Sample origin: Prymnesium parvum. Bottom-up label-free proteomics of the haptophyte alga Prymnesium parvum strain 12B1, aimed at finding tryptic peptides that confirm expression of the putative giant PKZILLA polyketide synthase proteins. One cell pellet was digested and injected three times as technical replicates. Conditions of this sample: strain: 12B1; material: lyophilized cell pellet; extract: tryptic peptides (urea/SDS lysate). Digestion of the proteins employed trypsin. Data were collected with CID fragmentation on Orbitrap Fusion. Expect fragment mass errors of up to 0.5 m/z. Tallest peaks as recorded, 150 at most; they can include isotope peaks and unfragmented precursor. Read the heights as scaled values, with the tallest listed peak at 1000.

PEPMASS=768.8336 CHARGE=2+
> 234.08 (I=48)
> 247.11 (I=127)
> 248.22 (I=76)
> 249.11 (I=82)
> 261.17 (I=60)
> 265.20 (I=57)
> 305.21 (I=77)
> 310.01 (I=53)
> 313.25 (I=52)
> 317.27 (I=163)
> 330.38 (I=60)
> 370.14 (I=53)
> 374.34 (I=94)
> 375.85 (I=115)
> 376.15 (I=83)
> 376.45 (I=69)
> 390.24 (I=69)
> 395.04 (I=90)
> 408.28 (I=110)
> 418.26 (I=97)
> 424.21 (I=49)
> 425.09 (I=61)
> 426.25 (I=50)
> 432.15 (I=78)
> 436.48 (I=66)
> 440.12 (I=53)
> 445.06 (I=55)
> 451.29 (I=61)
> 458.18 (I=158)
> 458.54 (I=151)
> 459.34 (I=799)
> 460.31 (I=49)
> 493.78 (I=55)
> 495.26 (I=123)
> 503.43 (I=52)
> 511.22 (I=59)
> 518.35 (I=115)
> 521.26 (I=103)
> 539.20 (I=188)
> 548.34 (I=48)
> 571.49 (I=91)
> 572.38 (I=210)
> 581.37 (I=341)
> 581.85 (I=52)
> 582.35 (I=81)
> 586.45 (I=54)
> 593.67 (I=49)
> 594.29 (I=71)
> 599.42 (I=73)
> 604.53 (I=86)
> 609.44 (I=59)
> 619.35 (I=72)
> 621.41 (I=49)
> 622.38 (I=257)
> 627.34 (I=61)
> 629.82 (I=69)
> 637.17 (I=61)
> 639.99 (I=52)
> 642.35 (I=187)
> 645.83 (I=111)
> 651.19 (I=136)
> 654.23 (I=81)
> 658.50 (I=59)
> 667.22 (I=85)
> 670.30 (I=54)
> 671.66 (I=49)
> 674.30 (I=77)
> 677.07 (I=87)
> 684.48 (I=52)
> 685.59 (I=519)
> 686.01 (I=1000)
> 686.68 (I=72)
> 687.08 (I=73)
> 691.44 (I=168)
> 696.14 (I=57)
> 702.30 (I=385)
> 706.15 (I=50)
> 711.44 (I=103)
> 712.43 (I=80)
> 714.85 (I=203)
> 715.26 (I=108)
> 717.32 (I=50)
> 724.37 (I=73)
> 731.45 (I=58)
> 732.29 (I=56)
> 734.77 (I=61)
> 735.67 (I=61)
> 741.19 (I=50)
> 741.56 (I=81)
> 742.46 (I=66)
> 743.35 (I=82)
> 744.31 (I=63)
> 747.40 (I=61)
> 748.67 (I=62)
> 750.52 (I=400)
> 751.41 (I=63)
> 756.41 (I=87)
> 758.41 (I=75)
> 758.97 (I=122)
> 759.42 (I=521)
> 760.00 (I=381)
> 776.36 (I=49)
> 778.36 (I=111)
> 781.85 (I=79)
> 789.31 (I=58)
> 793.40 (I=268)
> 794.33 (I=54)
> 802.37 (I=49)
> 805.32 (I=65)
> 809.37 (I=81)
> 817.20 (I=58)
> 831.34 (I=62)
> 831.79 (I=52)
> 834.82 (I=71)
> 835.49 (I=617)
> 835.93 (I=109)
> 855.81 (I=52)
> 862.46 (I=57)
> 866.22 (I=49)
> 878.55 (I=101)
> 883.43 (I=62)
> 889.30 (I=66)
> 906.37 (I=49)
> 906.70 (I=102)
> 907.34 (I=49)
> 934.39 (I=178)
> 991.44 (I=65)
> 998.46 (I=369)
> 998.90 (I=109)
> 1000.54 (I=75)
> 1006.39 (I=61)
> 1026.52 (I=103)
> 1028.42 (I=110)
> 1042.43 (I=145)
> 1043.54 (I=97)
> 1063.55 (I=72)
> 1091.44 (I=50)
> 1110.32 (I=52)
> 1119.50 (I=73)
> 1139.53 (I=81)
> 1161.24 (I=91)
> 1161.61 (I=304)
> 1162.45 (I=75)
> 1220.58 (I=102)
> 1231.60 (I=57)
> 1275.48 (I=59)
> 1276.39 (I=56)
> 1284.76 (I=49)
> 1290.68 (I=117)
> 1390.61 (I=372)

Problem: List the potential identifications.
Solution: DMEYYGSC(+57.02)LTAVK
Probability: 99%

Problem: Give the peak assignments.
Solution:
  835.49 y_8
  702.30 b_5
  760.00 precursor-18(2+)
  1390.61 b_12
  998.46 y_9
  581.37 y_10(2+)
  1161.61 y_10
  539.20 b_4
  691.44 y_6
  317.27 y_3
  247.11 b_2
  1290.68 y_11
  645.83 y_11(2+)
  778.36 y_7
  521.26 b_4-18
  711.44 y_12(2+)
  1220.58 b_10
  418.26 y_4
  376.15 b_3
  674.30 a_5
  1162.45 y_10 M+1
  1119.50 b_9
  1006.39 b_8
  511.22 a_4

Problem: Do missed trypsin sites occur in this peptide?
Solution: No.

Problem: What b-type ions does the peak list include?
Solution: b2, b3, b4, b5, b8, b9, b10 and b12.

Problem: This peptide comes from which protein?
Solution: Ras-related GTP-binding protein (AB1Y20_012137, A0AB34IQE8), residues 97 to 109.

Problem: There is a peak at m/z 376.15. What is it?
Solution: m/z 376.15 is b_3: the first 3 residues (DME), charge 1+.